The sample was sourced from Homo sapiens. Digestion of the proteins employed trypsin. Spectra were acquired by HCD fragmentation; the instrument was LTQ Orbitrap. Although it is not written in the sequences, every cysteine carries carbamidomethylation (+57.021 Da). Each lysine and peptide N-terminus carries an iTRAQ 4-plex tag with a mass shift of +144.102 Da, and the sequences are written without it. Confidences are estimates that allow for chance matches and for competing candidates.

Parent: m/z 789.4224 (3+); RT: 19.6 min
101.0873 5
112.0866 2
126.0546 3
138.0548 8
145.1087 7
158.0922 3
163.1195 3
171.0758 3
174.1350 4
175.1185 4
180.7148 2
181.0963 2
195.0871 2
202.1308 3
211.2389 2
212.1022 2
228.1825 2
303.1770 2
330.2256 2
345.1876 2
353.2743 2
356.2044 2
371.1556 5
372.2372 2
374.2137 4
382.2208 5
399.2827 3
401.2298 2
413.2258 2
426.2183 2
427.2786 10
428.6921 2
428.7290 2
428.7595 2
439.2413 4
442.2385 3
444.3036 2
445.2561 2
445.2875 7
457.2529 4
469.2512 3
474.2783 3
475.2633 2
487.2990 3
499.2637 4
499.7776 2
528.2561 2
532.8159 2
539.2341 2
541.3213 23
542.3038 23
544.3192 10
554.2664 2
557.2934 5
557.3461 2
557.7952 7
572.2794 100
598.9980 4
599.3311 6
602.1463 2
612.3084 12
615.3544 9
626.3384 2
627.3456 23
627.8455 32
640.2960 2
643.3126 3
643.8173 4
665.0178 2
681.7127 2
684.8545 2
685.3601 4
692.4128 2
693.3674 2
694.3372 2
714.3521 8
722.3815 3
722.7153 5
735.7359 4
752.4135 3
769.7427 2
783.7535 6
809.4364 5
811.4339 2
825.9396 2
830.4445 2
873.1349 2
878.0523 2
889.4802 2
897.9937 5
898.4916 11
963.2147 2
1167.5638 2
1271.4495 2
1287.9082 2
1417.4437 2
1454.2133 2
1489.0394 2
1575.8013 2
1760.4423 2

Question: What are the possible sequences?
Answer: {"GPTGDPGKN(deam)GDKGHAGLAGAR": "99%"}

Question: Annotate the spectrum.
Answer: 112.0866 -> imm R-NH3, 145.1087 -> intact tag, 158.0922 -> y1-NH3, 174.1350 -> a1, 175.1185 -> y1, 195.0871 -> int. GH, 202.1308 -> b1, 303.1770 -> y3, 330.2256 -> int. GK, 356.2044 -> y4-H2O, 371.1556 -> int. PTGD, 372.2372 -> a3, 374.2137 -> y4, 382.2208 -> b3-H2O, 427.2786 -> int. PGK, 439.2413 -> b4-H2O, 457.2529 -> b4, 487.2990 -> y5, 499.7776 -> b8^2, 541.3213 -> y10^2, 542.3038 -> int. DPGK, 544.3192 -> y6, 554.2664 -> b5-H2O, 557.2934 -> b9^2, 557.7952 -> b9^2 M+1, 572.2794 -> b5, 615.3544 -> y7, 627.3456 -> y12^2, 627.8455 -> y12^2 M+1, 643.3126 -> b11^2, 643.8173 -> b11^2 M+1, 684.8545 -> y13^2, 714.3521 -> int. PGKN(deam)GD, 722.3815 -> y20^3, 722.7153 -> y20^3 M+1, 752.4135 -> y8, 783.7535 -> p-NH3^3, 809.4364 -> y9, 889.4802 -> y16-NH3^2, 897.9937 -> y16^2